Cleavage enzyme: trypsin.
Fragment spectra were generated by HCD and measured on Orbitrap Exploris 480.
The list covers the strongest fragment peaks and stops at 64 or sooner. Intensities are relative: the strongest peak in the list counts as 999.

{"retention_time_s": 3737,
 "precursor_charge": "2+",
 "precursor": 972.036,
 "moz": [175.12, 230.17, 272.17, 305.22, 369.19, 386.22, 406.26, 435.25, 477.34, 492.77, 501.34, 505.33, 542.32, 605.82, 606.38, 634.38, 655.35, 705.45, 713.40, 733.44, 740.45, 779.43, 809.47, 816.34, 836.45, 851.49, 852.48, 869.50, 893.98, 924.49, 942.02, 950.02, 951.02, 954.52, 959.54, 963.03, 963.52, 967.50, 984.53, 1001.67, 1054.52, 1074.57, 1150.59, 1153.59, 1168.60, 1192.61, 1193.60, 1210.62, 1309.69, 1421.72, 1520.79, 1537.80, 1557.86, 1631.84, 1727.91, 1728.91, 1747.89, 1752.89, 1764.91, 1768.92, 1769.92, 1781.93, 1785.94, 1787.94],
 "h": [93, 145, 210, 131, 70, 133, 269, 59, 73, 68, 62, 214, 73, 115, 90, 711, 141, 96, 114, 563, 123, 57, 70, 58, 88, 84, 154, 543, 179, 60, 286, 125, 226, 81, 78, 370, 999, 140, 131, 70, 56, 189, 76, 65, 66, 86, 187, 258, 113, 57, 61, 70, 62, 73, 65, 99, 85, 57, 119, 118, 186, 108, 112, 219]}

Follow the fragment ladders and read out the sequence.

Precursor: m/z 972.036; charge: 2+; neutral mass: 1942.057 Da.

Series: y; read from: C-terminus; start: water plus a proton (19.018):
y1 175.12: +156.10 = R
y2 272.17: +97.05 = P
y3 386.22: +114.05 = N
y4 542.32: +156.10 = R
y6 740.45: +198.13 = perhaps V + V
y7 869.50: +129.05 = E
y8 984.53: +115.03 = D
y10 1210.62: +226.09 = perhaps E + P (order unknown)
y11 1309.69: +99.07 = V
y13 1537.80: +228.11 = perhaps D + L/I, or E + V, or M + P (order unknown)
Last y ion to whole peptide (MH+): 405.26 = T with the terminal +304.21

b ladder from the N-terminus, baseline proton = 1.007:
b1 406.26: +405.25 = T with the terminal +304.21
b2 505.33: +99.07 = V
b3 634.38: +129.05 = E
b4 733.44: +99.06 = V
b6 959.54: +226.10 = perhaps E + P (order unknown)
b7 1074.57: +115.03 = D
b 1557.86: +483.29 = residues left unassigned
The whole peptide (MH+ - H2O) lies 367.19 above the last b ion, matching residues left unassigned

Putting the steps together: (tmtpro)-TVEV(226.10 Da)DE(198.13 Da)RNPR. This is not a full sequence.

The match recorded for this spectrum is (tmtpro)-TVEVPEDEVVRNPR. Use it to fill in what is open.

226.10 = PE (calculated 226.095)
198.13 = VV (calculated 198.137)
The peptide's calculated mass is 1942.044 Da.

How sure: firm
Peak labels: {"y(1)": 175.12, "y(2)": 272.17, "cleaved tag": 305.22, "y(3)-NH3": 369.19, "y(3)": 386.22, "b(1)": 406.26, "y(7)^2": 435.25, "a(2)": 477.34, "y(8)^2": 492.77, "b(2)": 505.33, "y(4)": 542.32, "y(10)^2": 605.82, "a(3)": 606.38, "b(3)": 634.38, "y(11)^2": 655.35, "a(4)": 705.45, "b(4)": 733.44, "y(6)": 740.45, "b(11)^2": 779.43, "b(12)^2": 836.45, "y(7)-H2O": 851.49, "y(7)-NH3": 852.48, "y(7)": 869.50, "b(6)": 959.54, "precursor-H2O^2": 963.03, "precursor-NH3^2": 963.52, "y(8)-NH3": 967.50, "y(8)": 984.53, "b(7)": 1074.57, "y(10)-H2O": 1192.61, "y(10)-NH3": 1193.60, "y(10)": 1210.62, "y(11)": 1309.69, "y(13)-NH3": 1520.79, "y(13)": 1537.80, "b(11)": 1557.86}